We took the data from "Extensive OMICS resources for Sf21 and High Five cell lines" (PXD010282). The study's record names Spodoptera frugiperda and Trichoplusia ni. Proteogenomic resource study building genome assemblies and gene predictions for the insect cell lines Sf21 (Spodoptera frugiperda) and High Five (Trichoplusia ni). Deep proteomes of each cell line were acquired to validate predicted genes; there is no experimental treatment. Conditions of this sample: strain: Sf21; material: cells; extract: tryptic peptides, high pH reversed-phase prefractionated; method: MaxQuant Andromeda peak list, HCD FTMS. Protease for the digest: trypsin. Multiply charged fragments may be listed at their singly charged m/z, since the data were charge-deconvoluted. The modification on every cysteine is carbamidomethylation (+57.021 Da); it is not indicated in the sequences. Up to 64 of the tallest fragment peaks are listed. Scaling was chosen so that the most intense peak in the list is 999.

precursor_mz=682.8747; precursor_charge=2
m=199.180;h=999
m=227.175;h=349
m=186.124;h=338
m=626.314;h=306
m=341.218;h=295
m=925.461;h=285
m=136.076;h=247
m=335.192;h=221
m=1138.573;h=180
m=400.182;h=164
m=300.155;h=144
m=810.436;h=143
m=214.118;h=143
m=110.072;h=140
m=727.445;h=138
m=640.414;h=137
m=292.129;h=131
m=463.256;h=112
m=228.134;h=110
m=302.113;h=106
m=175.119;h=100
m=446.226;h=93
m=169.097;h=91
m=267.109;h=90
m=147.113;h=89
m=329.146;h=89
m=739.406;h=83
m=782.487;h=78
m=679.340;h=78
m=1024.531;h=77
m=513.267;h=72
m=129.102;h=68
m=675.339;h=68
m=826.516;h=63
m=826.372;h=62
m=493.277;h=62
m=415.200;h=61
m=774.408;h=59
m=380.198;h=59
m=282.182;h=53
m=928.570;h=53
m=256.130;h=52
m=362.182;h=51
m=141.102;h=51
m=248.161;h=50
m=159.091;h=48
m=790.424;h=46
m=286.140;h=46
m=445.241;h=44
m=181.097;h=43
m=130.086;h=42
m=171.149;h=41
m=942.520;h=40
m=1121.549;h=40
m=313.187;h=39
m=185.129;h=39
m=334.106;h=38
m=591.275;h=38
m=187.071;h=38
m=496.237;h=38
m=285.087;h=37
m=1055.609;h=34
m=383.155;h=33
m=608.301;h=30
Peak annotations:
y1-H2O 129.102
y1-NH3 130.086
immonium Y 136.076
y1 147.113
int(AI) 185.129
int(NV-CO) 186.124
int(DA) 187.071
a2 199.180
int(NV) 214.118
b2 227.175
int(IN) 228.134
y2 248.161
int(VDA) 286.140
int(YQ) 292.129
int(DAI) 300.155
int(NVD) 329.146
y3 335.192
b3 341.218
int(NVDA) 400.182
y4-H2O 445.241
y4-NH3 446.226
y4 463.256
y5-H2O 608.301
y5 626.314
y7 810.436
y8 925.461
y9 1024.531
y10-NH3 1121.549
y10 1138.573
Plausible peptides:
* LINVDAIYQSTK (99%)
Calculated monoisotopic mass: 1363.7347 Da
Precursor mass error: +0.1 ppm
Matched intensity: 68%
Taxon: Spodoptera frugiperda
Observed mass: 1363.735 Da
Stretches of unproven order: A6-I7